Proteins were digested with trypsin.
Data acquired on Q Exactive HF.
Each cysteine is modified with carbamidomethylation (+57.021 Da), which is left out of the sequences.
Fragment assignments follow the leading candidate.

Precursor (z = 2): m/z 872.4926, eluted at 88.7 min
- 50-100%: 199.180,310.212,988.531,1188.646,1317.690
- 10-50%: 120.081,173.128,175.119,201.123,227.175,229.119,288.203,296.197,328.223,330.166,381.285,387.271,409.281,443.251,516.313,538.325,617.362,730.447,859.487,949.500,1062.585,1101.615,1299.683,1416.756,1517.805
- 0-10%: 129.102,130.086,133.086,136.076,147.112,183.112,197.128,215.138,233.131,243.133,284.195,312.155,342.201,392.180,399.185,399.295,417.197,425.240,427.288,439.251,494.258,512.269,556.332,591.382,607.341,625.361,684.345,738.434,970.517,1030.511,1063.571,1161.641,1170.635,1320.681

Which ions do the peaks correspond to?
175.12 = y1, 288.20 = y2, 387.27 = y3, 516.31 = y4, 617.36 = y5, 730.45 = y6, 859.49 = y7, 988.53 = y8, 1101.62 = y9, 1188.65 = y10, 1317.69 = y11, 1416.76 = y12, 1517.81 = y13, 227.18 = b2, 328.22 = b3, 427.29 = b4, 556.33 = b5, 970.52 = y8-H2O, 1170.64 = y10-H2O, 1299.68 = y11-H2O, 310.21 = b3-H2O, 409.28 = b4-H2O, 538.33 = b5-H2O, 625.36 = b6-H2O, 738.43 = b7-H2O, 199.18 = a2, 399.30 = a4, 173.13 = int. TV-CO, 183.11 = int. TV-H2O, 197.13 = int. LT-H2O, 201.12 = int. TV, 215.14 = int. LT, 229.12 = int. VE, 243.13 = int. IE, 312.16 = int. TVE-H2O, 330.17 = int. TVE, 342.20 = int. EVL, 417.20 = int. TVES, 443.25 = int. LTVE

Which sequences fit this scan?
LLTVESIEEITEVLR
Match probability: 0.99

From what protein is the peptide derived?
protein O-GlcNAcase (A0A7M7G462), residues 214 to 228 (other genes whose proteins hold it: 1).

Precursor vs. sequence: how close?
The calculated m/z equals 872.4906; accordingly, the error equals +2.3 ppm.

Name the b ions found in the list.
b2, b3, b4 and b5.

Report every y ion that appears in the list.
y1, y2, y3, y4, y5, y6, y7, y8, y9, y10, y11, y12 and y13.